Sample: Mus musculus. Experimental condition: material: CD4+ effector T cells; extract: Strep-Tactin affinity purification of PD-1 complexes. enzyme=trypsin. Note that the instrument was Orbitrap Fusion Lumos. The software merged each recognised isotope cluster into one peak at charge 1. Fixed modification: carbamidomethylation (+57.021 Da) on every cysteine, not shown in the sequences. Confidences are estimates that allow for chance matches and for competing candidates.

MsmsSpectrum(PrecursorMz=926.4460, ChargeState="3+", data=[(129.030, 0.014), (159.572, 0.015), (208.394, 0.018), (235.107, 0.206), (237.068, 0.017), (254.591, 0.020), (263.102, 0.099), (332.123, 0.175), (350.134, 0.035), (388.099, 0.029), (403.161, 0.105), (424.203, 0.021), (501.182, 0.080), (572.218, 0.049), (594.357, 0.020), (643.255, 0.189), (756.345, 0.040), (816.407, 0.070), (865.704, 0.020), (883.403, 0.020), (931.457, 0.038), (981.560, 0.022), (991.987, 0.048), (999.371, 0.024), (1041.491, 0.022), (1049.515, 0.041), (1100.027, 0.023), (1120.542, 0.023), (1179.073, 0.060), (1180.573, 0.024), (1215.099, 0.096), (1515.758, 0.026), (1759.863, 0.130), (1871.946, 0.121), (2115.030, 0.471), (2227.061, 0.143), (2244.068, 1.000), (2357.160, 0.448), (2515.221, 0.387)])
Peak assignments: 931.457: y7, 1871.946: y15, 2115.030: y17, 2244.068: y18, 2357.160: y19, 1179.073: y19^2, 2515.221: y21, 263.102: b2, 350.134: b3, 991.987: y16-NH3^2, 2227.061: y18-NH3, 332.123: b3-H2O, 403.161: b4-H2O, 235.107: a2
Match: DFSALES(+27.99)QLQDTQELLQEENRQK (35%)
Neutral mass: 2776.316 Da